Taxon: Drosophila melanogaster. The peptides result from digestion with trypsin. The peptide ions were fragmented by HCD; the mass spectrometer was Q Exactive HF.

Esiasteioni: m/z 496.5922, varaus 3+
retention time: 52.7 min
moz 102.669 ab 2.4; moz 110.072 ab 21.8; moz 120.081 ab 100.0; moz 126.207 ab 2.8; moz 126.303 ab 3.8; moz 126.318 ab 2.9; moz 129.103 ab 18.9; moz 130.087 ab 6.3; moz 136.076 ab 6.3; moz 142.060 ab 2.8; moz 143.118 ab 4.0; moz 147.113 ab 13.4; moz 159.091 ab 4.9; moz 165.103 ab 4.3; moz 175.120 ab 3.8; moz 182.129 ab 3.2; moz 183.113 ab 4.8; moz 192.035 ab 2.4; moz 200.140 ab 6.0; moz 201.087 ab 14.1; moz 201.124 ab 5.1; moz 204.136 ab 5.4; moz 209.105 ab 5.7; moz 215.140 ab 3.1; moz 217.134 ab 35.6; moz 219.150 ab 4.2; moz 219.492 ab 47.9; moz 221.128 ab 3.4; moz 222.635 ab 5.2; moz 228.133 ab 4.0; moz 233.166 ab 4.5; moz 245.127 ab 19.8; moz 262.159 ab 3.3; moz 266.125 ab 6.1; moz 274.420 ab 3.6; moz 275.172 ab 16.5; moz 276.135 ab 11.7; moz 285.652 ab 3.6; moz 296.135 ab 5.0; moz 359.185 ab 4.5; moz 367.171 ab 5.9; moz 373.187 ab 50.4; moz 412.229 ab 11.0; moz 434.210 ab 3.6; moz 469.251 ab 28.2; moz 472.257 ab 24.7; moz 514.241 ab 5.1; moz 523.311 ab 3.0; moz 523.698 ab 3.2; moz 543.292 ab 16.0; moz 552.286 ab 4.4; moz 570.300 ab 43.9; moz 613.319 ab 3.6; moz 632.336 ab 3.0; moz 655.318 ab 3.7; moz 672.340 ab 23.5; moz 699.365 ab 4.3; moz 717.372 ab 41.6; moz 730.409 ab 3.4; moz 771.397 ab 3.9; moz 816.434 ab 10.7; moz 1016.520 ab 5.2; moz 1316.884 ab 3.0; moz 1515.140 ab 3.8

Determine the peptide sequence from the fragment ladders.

The precursor ion (m/z 496.5922, charge 3+) has a neutral mass of 1486.755 Da.

y series, reading in from the C-terminus, initial value water plus a proton (19.018):
y1 147.113: +128.095 = K
y2 204.136: +57.023 = G
y3 275.172: +71.036 = A
y4 412.229: +137.057 = H
y5 469.251: +57.022 = G
y6 570.300: +101.049 = T
y7 717.372: +147.072 = F
y8 816.434: +99.062 = V
y10 1016.520: +200.086 = a gap that may be A + E (this step gives no order)
Between the last y ion and the whole peptide (MH+): 471.24 = a gap, left open

b series from the N-terminal end, starting value H+ (1.007):
b2 245.127: +244.120 = a gap that may be F + P, or L/I + M (this step gives no order)
b3 373.187: +128.060 = Q
b4 472.257: +99.070 = V
b5 543.292: +71.035 = A
b6 672.340: +129.048 = E
b7 771.397: +99.057 = V

So far the sequence reads (244.120 Da)QVAEVFTGHAGK, with masses in place of the unread parts.

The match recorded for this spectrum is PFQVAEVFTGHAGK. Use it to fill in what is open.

244.120 Da is PF, whose residues add up to 244.121.
Total: 1486.757 Da calculated, 1486.755 Da from the precursor.

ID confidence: 99%
Explained peaks: 110.072 -> H immonium; 120.081 -> F immonium; 129.103 -> y1-H2O; 130.087 -> y1-NH3; 147.113 -> y1; 200.140 -> QV-CO internal; 201.087 -> AE internal; 204.136 -> y2; 209.105 -> HA internal; 217.134 -> a2; 228.133 -> QV internal; 245.127 -> b2; 266.125 -> GHA internal; 275.172 -> y3; 276.135 -> FQ internal; 285.652 -> y6^2+; 296.135 -> TGH internal; 359.185 -> y7^2+; 367.171 -> TGHA internal; 373.187 -> b3; 412.229 -> y4; 469.251 -> y5; 472.257 -> b4; 543.292 -> b5; 552.286 -> y6-H2O; 570.300 -> y6; 613.319 -> y12-H2O^2+; 655.318 -> b6-NH3; 672.340 -> b6; 699.365 -> y7-H2O; 717.372 -> y7; 771.397 -> b7; 816.434 -> y8; 1016.520 -> y10